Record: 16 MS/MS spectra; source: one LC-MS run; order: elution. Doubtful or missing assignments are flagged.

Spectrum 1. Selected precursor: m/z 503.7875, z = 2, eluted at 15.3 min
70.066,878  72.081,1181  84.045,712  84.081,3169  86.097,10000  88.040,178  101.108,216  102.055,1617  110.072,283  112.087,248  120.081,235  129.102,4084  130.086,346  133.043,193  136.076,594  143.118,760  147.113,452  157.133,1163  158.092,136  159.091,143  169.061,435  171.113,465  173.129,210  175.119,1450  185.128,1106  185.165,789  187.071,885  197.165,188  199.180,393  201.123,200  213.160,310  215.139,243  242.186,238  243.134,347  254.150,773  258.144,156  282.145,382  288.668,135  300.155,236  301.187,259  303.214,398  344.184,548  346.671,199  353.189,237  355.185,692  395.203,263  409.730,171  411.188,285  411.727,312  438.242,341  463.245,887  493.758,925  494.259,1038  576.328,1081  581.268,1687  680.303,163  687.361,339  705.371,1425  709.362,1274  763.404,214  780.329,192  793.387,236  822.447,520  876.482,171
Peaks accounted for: y1 = 175.12, y3 = 395.20, y5 = 581.27, y6 = 709.36, y6(2+) = 355.19, y7 = 822.45, y7(2+) = 411.73, b2 = 185.13, y1-NH3 = 158.09, y6-NH3(2+) = 346.67, a2 = 157.13, imm. E-H2O = 84.05, imm. K-NH3 = 84.08, imm. L/I = 86.10, imm. K = 101.11, imm. E = 102.06, imm. R-NH3 = 112.09, imm. Y = 136.08
Call: ALIKGEYGR
Probability: 70%

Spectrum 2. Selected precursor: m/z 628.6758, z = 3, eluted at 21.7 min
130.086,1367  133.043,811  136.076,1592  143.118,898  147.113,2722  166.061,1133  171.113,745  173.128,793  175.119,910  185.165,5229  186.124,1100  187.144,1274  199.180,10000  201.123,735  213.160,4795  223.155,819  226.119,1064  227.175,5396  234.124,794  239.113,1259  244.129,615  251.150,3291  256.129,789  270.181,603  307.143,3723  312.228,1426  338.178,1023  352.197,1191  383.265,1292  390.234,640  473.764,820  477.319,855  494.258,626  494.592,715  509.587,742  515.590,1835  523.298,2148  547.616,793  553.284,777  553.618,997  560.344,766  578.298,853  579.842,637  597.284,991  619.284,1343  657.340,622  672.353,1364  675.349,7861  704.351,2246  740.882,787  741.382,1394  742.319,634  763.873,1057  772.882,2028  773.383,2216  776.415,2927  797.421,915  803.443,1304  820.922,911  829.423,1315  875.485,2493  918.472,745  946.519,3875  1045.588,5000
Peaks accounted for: no assignments
Call: unidentified

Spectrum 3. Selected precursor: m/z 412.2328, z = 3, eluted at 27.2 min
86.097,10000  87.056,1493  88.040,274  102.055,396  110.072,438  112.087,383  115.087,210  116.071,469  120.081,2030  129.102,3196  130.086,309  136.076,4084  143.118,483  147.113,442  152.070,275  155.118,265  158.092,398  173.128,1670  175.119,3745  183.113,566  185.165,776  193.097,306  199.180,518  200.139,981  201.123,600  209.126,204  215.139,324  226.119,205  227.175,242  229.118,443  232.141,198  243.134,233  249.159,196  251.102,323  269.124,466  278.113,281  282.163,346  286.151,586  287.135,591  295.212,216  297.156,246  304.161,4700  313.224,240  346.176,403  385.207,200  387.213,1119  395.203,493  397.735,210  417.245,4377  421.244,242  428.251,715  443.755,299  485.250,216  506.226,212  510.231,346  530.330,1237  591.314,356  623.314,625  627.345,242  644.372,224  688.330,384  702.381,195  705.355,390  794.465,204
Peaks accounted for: no assignments
Call: unidentified

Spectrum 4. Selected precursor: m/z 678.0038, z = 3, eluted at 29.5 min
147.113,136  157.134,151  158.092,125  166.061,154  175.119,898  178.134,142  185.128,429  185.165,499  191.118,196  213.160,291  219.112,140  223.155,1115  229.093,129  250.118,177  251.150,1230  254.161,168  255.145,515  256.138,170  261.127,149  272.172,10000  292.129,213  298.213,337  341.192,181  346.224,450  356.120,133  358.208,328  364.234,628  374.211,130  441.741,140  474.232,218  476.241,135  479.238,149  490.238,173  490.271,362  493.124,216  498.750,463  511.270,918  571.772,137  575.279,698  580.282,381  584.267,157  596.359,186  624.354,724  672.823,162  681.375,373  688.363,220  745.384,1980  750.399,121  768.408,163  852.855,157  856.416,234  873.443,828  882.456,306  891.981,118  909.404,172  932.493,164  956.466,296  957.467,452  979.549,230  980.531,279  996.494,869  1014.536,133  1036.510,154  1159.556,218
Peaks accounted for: no assignments
Call: no confident match

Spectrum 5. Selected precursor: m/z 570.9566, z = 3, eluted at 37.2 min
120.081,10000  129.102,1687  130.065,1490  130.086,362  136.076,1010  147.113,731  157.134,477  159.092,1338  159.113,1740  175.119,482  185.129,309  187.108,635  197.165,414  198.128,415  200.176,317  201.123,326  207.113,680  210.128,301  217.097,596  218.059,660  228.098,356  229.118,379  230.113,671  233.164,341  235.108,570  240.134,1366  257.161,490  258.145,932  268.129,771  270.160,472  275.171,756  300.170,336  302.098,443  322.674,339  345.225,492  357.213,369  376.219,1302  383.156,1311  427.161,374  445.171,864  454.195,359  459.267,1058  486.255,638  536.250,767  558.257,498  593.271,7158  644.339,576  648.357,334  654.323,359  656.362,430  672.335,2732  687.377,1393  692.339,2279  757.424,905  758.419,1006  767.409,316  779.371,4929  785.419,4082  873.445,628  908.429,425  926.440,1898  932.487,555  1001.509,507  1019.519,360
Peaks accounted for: no assignments
Call: no confident match

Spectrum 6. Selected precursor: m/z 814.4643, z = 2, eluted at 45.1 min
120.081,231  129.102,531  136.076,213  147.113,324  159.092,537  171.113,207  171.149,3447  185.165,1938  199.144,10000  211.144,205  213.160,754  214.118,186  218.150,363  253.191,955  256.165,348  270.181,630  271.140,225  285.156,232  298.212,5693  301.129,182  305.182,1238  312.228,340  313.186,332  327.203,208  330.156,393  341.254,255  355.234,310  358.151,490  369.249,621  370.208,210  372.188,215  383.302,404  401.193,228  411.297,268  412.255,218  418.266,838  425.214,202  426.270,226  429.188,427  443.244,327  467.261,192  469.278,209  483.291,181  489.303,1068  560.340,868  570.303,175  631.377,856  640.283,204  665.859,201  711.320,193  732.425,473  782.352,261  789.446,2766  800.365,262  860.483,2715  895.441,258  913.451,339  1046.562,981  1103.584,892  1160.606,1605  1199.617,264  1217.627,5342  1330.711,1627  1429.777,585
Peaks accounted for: y11 = 1046.56, y12 = 1103.58, y13 = 1160.61, y14 = 1217.63, y16 = 1429.78, b2 = 199.14, b3 = 312.23, b4 = 411.30, y14-H2O = 1199.62, a2 = 171.15, a4 = 383.30, int. GL = 171.11, int. VI-CO = 185.17, int. VI = 213.16, int. VGG = 214.12, int. IVG = 270.18, int. VGGG = 271.14, int. IVGG = 327.20, int. VIVG = 369.25
Call: VVIVGGGAGGLSTASNIR
Probability: 85%

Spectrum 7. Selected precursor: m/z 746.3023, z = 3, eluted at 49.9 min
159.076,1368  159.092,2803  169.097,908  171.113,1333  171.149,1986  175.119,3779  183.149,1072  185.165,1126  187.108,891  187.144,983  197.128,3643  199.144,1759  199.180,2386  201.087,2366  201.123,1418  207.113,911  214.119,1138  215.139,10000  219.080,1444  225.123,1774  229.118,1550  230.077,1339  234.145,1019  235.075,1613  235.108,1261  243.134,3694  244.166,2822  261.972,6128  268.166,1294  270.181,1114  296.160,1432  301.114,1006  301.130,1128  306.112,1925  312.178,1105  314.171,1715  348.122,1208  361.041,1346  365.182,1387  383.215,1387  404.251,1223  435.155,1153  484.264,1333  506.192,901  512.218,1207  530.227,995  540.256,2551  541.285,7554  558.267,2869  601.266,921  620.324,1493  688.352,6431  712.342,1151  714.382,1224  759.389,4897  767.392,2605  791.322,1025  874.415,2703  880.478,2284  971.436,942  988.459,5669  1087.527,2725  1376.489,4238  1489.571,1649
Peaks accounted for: no assignments
Call: not identified

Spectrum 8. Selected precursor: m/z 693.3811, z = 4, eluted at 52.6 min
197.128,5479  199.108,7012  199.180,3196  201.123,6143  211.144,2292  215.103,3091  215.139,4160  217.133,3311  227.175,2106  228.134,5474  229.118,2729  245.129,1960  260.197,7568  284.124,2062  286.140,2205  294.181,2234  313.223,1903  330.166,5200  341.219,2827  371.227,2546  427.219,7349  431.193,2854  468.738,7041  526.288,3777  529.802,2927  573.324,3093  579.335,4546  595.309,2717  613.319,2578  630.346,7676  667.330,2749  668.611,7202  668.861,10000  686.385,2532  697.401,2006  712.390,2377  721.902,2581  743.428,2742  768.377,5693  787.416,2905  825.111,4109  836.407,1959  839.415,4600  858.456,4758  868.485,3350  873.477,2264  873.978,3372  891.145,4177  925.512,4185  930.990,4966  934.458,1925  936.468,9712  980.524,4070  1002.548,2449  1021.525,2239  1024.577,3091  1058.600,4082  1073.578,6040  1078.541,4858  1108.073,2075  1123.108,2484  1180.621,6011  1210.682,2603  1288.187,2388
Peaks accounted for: no assignments
Call: no confident match

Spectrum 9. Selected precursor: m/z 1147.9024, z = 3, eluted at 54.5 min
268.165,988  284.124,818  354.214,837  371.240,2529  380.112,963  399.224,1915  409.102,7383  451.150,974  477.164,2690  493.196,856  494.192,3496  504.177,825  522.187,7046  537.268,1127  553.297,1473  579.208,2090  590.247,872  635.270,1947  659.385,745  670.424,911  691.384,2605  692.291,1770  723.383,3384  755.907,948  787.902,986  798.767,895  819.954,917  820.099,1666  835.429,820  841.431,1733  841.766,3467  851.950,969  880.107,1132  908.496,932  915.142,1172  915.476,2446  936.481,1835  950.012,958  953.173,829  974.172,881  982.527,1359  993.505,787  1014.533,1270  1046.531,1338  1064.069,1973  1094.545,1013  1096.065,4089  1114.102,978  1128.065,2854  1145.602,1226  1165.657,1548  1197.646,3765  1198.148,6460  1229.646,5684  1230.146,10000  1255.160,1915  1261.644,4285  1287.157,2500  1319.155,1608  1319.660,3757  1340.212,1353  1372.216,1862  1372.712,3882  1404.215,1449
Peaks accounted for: no assignments
Call: unidentified

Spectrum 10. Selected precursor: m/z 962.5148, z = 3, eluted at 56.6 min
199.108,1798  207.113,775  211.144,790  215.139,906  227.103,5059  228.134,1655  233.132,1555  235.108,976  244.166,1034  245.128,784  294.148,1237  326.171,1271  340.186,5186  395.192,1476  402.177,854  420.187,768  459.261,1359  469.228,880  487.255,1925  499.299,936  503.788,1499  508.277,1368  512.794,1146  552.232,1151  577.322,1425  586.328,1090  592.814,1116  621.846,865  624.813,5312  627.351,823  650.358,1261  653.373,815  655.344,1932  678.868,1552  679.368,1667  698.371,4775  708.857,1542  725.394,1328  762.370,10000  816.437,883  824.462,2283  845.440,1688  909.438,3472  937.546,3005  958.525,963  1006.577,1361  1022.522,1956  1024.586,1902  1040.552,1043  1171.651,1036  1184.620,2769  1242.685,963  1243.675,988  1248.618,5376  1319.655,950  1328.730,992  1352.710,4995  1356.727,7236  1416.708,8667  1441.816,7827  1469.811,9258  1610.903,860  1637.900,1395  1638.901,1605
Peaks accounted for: no assignments
Call: not identified

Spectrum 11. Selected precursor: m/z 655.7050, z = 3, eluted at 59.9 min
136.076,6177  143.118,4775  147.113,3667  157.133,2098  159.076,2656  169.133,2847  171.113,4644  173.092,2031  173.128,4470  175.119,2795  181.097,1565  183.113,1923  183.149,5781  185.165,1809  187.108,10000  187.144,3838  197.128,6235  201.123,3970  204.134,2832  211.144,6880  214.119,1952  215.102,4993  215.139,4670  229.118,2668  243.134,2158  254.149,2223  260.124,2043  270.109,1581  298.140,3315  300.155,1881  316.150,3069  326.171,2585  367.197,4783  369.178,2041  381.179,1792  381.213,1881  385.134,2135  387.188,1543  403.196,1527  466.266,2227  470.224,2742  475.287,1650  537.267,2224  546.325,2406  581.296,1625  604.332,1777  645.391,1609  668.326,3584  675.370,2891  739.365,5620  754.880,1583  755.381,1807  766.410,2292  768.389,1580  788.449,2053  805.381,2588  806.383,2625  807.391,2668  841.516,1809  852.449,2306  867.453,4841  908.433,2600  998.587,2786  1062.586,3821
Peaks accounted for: y1 = 147.11, y2 = 204.13, y3 = 367.20, y4 = 466.27, y7 = 766.41, y8 = 867.45, b2 = 159.08, b3 = 260.12, y2-NH3 = 187.11, int. TPT = 300.16, imm. Y = 136.08
Call: SATPTLSILTITSNVVYGK
Probability: 90%

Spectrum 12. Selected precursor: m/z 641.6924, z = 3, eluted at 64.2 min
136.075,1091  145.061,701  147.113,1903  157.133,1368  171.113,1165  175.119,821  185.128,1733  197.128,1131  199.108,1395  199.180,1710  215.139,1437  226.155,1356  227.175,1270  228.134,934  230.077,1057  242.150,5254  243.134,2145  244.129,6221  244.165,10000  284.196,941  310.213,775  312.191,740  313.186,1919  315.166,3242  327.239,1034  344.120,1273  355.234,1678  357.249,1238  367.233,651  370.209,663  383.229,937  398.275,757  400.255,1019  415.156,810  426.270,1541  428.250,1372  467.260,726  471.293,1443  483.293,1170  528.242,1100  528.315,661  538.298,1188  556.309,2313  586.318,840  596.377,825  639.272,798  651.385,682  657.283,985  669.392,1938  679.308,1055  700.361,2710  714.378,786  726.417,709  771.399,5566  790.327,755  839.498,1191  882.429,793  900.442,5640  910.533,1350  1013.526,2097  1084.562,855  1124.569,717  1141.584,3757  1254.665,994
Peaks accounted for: no assignments
Call: none found

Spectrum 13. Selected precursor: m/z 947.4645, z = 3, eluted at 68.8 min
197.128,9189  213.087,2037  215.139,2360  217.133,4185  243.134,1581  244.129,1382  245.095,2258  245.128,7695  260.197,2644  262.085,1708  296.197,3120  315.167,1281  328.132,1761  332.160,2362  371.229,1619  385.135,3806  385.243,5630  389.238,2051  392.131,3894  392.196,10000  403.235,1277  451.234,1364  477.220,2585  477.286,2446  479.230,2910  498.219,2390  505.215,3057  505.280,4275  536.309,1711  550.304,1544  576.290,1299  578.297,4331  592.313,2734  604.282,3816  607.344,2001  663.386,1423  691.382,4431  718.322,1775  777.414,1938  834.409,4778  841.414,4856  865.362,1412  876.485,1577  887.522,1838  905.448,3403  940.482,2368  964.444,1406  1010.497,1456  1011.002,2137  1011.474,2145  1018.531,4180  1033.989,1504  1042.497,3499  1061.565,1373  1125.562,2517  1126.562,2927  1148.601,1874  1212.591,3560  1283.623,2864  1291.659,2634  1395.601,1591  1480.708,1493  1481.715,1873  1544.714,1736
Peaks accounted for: no assignments
Call: no confident match

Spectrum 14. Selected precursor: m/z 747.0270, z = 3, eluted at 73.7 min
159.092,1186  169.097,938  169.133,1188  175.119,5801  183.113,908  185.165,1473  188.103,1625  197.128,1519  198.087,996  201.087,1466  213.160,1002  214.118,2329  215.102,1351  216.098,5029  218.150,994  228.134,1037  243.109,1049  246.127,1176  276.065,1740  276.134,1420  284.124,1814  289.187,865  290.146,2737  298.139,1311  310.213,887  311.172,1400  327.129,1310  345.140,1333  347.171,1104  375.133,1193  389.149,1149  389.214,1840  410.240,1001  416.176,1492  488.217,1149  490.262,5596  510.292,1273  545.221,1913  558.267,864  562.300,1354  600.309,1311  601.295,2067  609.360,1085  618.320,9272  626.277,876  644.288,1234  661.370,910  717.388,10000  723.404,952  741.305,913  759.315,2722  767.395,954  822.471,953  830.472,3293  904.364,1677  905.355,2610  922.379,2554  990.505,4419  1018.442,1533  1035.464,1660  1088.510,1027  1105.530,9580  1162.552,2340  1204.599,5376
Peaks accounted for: no assignments
Call: no peptide assigned

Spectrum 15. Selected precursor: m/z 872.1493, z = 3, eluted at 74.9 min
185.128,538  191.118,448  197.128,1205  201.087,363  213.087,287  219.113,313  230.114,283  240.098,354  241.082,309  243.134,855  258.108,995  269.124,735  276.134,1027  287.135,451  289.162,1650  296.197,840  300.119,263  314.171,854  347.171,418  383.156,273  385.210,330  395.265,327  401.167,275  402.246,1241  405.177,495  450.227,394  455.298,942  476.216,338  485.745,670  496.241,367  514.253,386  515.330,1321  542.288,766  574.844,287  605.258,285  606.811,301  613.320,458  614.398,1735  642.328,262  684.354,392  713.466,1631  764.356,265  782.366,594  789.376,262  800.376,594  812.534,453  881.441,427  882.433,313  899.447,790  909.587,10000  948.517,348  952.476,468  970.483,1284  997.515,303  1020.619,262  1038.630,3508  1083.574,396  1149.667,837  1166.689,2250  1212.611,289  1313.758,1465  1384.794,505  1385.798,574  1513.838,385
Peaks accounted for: no assignments
Call: none found

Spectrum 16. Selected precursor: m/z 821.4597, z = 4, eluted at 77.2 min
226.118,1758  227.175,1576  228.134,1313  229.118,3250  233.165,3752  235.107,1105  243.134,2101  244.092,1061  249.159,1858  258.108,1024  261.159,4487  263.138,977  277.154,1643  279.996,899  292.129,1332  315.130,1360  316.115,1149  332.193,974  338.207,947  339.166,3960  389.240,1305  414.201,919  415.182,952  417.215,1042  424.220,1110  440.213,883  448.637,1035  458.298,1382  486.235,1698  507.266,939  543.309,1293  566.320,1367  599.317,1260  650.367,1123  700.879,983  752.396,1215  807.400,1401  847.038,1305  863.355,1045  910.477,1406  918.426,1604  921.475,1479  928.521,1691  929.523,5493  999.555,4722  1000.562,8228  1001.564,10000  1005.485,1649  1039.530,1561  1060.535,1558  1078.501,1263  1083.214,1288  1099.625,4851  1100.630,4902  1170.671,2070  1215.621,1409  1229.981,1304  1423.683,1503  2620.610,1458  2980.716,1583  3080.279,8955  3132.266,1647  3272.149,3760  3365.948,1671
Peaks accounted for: no assignments
Call: unknown

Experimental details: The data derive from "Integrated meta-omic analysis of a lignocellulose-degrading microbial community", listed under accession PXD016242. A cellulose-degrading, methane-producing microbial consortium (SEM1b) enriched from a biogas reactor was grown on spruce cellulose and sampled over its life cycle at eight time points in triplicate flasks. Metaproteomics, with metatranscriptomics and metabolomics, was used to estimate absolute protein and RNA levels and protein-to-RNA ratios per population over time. For digestion, trypsin was used. MS2 spectra: HCD, acquired on Q Exactive.